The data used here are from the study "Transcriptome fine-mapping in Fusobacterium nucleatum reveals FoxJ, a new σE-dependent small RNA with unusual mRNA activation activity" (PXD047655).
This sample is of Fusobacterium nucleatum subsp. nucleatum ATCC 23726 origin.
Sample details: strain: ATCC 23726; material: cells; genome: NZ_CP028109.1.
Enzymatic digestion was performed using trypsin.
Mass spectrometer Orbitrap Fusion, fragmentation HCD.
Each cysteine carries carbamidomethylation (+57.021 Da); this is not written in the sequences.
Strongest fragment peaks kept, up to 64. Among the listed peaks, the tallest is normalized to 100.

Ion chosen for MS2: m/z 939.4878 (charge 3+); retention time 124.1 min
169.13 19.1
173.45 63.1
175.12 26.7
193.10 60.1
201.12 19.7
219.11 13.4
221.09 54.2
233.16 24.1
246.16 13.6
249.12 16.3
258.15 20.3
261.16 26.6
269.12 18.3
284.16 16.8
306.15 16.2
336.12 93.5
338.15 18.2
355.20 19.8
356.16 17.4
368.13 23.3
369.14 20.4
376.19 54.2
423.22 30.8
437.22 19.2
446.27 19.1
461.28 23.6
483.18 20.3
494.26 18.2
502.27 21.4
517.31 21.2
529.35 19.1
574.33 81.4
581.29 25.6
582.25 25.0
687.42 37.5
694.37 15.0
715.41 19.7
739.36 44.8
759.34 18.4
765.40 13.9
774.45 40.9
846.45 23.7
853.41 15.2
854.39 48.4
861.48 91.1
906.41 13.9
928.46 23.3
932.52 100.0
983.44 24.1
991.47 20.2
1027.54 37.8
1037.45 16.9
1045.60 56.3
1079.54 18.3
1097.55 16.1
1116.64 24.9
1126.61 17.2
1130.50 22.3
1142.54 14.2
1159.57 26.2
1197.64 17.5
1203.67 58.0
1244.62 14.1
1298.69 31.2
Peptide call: FLDIVDSNSPAPGGGSVSALASSLGASLAR
Reliability: 0.99
Competing matches: none in contention
Modifications: none
Monoisotopic mass: 2815.4352 Da
Intensity explained: 43%
From protein: Formiminotransferase-cyclodeaminase (HMPREF0397_0587, D5RBK2)
Precursor neutral mass: 2815.442 Da
Order not shown by the fragments: F1-L2, I4-S9, P10-A11, P12-V17, S27-L28
Peaks accounted for:
ion	m/z
y10	932.52
y9	861.48
y6	574.33
y13	1203.67
y11	1045.60
b3	376.19
y8	774.45
y7	687.42
y1	175.12
b2	261.16
b11	1159.57
y12	1116.64
a2	233.16
y5	517.31
internal VSA	258.15
b9	991.47
internal PAPGGG	437.22
y4	446.27
internal PGGG	269.12
internal PGGGS	356.16
b11-NH3	1142.54
y2	246.16